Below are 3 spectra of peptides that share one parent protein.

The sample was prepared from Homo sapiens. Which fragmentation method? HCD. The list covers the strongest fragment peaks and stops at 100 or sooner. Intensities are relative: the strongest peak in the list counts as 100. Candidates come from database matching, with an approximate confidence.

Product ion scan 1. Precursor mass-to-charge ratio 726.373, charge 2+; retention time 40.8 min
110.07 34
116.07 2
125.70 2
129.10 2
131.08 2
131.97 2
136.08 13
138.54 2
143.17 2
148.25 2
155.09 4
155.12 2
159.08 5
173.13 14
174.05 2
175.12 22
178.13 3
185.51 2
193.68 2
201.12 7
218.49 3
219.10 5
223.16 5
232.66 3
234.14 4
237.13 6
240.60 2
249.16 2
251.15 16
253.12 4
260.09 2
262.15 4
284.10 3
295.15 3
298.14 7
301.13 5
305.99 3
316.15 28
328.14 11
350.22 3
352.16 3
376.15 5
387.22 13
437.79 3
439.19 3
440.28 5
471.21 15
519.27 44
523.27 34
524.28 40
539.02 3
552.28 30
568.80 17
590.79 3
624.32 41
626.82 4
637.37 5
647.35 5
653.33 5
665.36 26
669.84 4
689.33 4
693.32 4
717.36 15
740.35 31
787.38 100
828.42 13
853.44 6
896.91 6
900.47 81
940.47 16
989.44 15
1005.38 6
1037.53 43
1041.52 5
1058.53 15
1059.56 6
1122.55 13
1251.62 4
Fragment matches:
175.12 y1
523.27 y4
624.32 y5
787.38 y6
900.47 y7
1037.53 y8
519.27 y8++
568.80 y9++
1251.62 y10
669.84 y11++
201.12 b2
316.15 b3
552.28 b5
665.36 b6
828.42 b7
295.15 y2-NH3
298.14 b3-H2O
647.35 b6-H2O
1122.55 b10-H2O
173.13 a2
524.28 a5
637.37 a6
717.36 prec-H2O++
223.16 int(HL-CO)
237.13 int(VH)
251.15 int(HL)
350.22 int(VHL)
352.16 int(DVH)
439.19 int(SDVH)
110.07 immonium H
136.08 immonium Y
Best hit: LSDVHLYTPNHR (high)

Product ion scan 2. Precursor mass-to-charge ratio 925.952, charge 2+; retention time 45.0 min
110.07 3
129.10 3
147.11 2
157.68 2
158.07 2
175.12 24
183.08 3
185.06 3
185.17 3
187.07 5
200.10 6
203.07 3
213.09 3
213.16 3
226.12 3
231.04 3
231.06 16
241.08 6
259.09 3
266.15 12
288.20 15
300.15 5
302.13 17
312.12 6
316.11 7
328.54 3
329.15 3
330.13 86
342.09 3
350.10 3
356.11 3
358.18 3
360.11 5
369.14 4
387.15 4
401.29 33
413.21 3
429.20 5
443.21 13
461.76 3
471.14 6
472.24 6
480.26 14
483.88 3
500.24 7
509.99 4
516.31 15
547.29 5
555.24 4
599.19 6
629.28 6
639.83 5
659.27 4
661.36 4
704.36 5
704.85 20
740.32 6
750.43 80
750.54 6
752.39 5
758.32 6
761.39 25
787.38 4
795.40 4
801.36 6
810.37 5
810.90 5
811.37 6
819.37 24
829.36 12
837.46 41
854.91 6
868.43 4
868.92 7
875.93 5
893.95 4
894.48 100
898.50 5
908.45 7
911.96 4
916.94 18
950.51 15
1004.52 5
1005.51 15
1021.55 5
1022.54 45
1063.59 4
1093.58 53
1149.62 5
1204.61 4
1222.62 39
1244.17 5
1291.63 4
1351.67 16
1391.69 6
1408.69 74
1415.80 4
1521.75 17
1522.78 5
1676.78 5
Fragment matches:
175.12 y1
288.20 y2
401.29 y3
516.31 y4
750.43 y6
837.46 y7
894.48 y8
1022.54 y9
1093.58 y10
547.29 y10++
1222.62 y11
1351.67 y12
1408.69 y13
704.85 y13++
1521.75 y14
761.39 y14++
868.43 y16++
231.06 b2
330.13 b3
443.21 b4
500.24 b5
629.28 b6
758.32 b7
829.36 b8
1676.78 b16
1004.52 y9-H2O
1005.51 y9-NH3
1204.61 y11-H2O
752.39 y14-H2O++
312.12 b3-H2O
740.32 b7-H2O
203.07 a2
302.13 a3
472.24 a5
801.36 a8
916.94 prec-H2O++
185.17 int(VL-CO)
187.07 int(GE)
200.10 int(AQ)
213.16 int(VL)
241.08 int(EE-H2O)
259.09 int(EE)
300.15 int(LGE)
316.11 int(GEE)
329.15 int(EAQ)
387.15 int(GEEA)
429.20 int(LGEE)
110.07 immonium H
Best hit: DDVLGEEAQGSPHDIIR (high)

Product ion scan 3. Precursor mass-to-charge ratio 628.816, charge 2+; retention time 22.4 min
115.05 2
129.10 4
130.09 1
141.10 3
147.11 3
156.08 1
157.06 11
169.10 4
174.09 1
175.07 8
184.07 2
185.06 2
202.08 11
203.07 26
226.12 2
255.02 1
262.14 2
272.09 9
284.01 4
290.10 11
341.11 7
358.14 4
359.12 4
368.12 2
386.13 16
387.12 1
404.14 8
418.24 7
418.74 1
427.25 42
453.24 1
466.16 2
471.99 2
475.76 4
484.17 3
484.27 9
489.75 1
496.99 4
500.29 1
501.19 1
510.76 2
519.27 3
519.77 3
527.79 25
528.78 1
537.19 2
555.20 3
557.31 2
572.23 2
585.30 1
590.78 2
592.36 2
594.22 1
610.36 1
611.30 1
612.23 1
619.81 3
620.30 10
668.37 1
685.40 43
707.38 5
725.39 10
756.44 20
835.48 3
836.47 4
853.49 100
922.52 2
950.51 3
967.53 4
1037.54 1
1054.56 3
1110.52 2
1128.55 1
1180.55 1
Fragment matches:
147.11 y1
262.14 y2
418.24 y3
685.40 y6
756.44 y7
853.49 y8
427.25 y8++
967.53 y9
484.27 y9++
1054.56 y10
527.79 y10++
585.30 y11++
203.07 b2
290.10 b3
404.14 b4
501.19 b5
572.23 b6
1110.52 b11
129.10 y1-H2O
130.09 y1-NH3
610.36 y5-H2O
668.37 y6-NH3
835.48 y8-H2O
836.47 y8-NH3
418.74 y8-NH3++
950.51 y9-NH3
475.76 y9-NH3++
1037.54 y10-NH3
519.27 y10-NH3++
185.06 b2-H2O
272.09 b3-H2O
386.13 b4-H2O
484.17 b5-NH3
555.20 b6-NH3
175.07 a2
619.81 prec-H2O++
620.30 prec-NH3++
141.10 int(PA-CO)
169.10 int(PA)
174.09 int(SN-CO)
184.07 int(SN-H2O)
202.08 int(SN)
226.12 int(PAG)
592.36 int(PAGPLR)
519.77 y10-NH3++ iso1
Best hit: SDSNPAGPLRDK (high)

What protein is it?
Methyltransferase-like protein 22 (METTL22, Q9BUU2).

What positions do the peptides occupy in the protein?
LSDVHLYTPNHR (21-32), SDSNPAGPLRDK (132-143), DDVLGEEAQGSPHDIIR (154-170).

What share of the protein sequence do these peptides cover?
Of the 404 residues in the protein, the peptides cover 41, or 10%.